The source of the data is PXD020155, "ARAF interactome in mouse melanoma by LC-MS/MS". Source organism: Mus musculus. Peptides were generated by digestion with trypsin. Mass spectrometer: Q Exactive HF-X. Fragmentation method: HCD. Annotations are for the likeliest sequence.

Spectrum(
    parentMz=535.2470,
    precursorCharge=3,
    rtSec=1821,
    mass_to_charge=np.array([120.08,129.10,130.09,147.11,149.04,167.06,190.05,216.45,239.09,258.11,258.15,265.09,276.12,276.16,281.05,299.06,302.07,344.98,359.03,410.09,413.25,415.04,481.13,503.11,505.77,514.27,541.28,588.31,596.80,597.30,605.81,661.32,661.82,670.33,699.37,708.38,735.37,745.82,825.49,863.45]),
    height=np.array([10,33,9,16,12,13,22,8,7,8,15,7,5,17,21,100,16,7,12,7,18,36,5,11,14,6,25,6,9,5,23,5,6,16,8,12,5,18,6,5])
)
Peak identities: 129.10 = y1-H2O; 541.28 = y9²⁺; 605.81 = y10²⁺; 745.82 = y12²⁺; 276.16 = y2; 670.33 = y11²⁺; 147.11 = y1; 258.15 = y2-H2O; 505.77 = y8²⁺; 120.08 = imm(F); 596.80 = y10-H2O²⁺; 130.09 = y1-NH3; 265.09 = b2; 410.09 = internal C(+47.98)EE; 661.82 = y11-H2O²⁺ 13C; 481.13 = internal C(+47.98)EEA; 661.32 = y11-H2O²⁺; 597.30 = y10-NH3²⁺; 863.45 = y7
Peptide call: IC(+47.98)EEAFTRSKDEK (high)
Molecular formula: C65H106N18O27S; Theoretical neutral mass: 1602.7196 Da; Explained intensity: 42%; From protein: 2-oxoglutarate dehydrogenase complex component E1 (Ogdh, Q60597); Position in protein: 565-577; Residues whose order the peaks leave open: T7-D11